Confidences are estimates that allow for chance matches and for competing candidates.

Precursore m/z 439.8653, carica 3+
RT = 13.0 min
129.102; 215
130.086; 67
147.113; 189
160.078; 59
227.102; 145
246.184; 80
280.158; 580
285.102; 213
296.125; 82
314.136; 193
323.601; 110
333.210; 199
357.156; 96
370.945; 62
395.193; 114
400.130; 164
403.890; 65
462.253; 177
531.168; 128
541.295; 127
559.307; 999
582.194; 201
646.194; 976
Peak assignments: y1 at 147.113, y2 at 246.184, y3 at 333.210, y4 at 462.253, y5 at 559.307, y5(2+) at 280.158, b2 at 285.102, b3 at 400.130, b4 at 531.168, b5 at 646.194, b5(2+) at 323.601, y1-H2O at 129.102, y1-NH3 at 130.086, y5-H2O at 541.295, b5-CH4SO at 582.194, internal PE at 227.102, internal PES-H2O at 296.125, internal PES at 314.136
Peptide candidates:
- M[Oxidation]HDMDIPESVK | 98%
Error: -0.0 ppm; Matched intensity: 92%; Bond coverage: 9 of 10; Neutral mass: 1316.574 Da

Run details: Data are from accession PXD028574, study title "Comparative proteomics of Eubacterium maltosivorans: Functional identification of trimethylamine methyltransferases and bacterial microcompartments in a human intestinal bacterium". Source organism: Eubacterium maltosivorans. Eubacterium maltosivorans, a human gut bacterium, was grown on different quaternary amines (carnitine, choline, betaine) and a further condition to identify proteins such as trimethylamine methyltransferases and bacterial microcompartment proteins involved in their degradation. Each condition was done in two biological replicates and analysed by shotgun proteomics. The sample: material: cells; medium: basal medium with 2.5 g/L peptone and 2.5 g/L yeast extract; time: late exponential phase. Digestion was done with trypsin. Mass spectrometer: Orbitrap Exploris 480. Fragmentation method: HCD.